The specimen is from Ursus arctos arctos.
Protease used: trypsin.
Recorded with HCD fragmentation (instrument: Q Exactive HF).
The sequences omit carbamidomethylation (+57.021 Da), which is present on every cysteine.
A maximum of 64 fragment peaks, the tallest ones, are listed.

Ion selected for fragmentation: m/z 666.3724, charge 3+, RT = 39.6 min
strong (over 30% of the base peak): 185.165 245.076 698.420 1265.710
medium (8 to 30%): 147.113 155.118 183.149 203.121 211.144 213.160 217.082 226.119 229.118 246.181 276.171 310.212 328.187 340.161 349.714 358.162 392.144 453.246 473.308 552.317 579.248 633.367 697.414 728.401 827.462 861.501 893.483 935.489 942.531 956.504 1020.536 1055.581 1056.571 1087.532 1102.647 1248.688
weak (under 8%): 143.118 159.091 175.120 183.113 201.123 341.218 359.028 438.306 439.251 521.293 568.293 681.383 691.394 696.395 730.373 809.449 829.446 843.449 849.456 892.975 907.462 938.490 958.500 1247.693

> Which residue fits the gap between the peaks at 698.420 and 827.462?
A difference of 129.042 is observed; it matches glutamate (E), residue mass 129.043.

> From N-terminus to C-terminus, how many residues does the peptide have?
Length: 17 residues.

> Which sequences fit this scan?
VLDEFKPLVEEPQNLVK (prob. 0.99)

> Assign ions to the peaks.
a2 185.17 | y11 1265.71 | y6 698.42 | int. DE 245.08 | int. FK 276.17 | b2 213.16 | y8 956.50 | y1 147.11 | int. LD 229.12 | int. PQN 340.16 | y7 827.46 | int. PQNL 453.25 | int. PQ 226.12 | int. LDE 358.16 | y9 1055.58 | y15(2+) iso1 893.48 | int. DEF 392.14 | y6(2+) 349.71 | int. PL-CO 183.15 | int. PL 211.14 | y2 246.18 | b8 942.53 | b3 328.19 | y11-NH3 1248.69 | int. PQNLV 552.32 | int. PLV 310.21 | y4 473.31 | int. DE-CO 217.08 | int. LD-CO 201.12 | y15(2+) 892.98 | b7 829.45 | y7-H2O 809.45 | y8-H2O 938.49 | y11-H2O 1247.69 | int. KPLV 438.31

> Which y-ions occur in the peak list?
y1, y2, y4, y6, y7, y8, y9, y11 and y15.

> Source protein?
Albumin (ALB, A0A452QRW5, Ursus americanus), residues 394 to 410; number of other genes with the same peptide: 1.